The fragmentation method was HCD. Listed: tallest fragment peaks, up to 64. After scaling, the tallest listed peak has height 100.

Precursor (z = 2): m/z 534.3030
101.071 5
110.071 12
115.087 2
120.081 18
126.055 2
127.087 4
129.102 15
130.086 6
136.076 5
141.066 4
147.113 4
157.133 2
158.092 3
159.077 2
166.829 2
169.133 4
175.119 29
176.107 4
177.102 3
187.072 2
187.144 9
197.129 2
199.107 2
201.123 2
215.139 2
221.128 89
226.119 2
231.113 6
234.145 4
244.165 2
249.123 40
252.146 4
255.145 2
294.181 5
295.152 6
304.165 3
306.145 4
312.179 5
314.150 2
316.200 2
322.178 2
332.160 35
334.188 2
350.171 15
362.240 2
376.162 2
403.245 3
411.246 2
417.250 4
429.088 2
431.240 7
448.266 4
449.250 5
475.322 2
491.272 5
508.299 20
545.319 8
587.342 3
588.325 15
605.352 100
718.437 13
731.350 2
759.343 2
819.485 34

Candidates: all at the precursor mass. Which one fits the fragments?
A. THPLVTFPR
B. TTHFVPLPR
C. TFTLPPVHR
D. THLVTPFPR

Choice C (TFTLPPVHR). The b and y ions that match come to 2 for A, 1 for B, 9 for C and 1 for D.

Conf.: 99%
Labelled peaks:
110.071,imm(H)
120.081,imm(F)
158.092,y1-NH3+
169.133,int PV-CO
175.119,y1+
187.144,int TL-CO
197.129,int PV
215.139,int TL
221.128,a2+
231.113,b2-H2O+
249.123,b2+
294.181,int PPV
295.152,y2-NH3+
312.179,y2+
322.178,a3+
332.160,b3-H2O+
334.188,int PVH
350.171,b3+
411.246,y3+
431.240,int PPVH
491.272,y4-NH3+
508.299,y4+
588.325,y5-NH3+
605.352,y5+
718.437,y6+
819.485,y7+